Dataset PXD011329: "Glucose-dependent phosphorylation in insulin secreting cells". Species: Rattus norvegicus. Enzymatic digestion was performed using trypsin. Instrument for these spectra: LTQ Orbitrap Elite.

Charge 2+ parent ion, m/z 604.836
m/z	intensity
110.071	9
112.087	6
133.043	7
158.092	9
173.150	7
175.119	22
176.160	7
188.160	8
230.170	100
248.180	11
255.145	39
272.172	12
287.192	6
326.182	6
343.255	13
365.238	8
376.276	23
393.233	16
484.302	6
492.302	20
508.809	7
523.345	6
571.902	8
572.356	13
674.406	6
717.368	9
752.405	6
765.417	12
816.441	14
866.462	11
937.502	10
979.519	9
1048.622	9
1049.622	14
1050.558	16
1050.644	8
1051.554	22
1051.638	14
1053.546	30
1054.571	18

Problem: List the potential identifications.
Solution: [+229.1629]-YVLC[+57.0215]TAPR
Match confidence: near certain
Could also be: none

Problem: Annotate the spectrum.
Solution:
ion	m/z
imm(R-NH3)	112.087
imm(C(cam))	133.043
y1-NH3+	158.092
y1+	175.119
intact tag	230.170
y2-NH3+	255.145
y2+	272.172
y3-NH3+	326.182
a1+	365.238
b1+	393.233
b2+	492.302
y6+	717.368
b4+	765.417
y7+	816.441
b5+	866.462
b6+	937.502

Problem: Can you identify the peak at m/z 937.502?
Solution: m/z 937.502 is b6+: the first 6 residues (YVLCTA), charge 1+.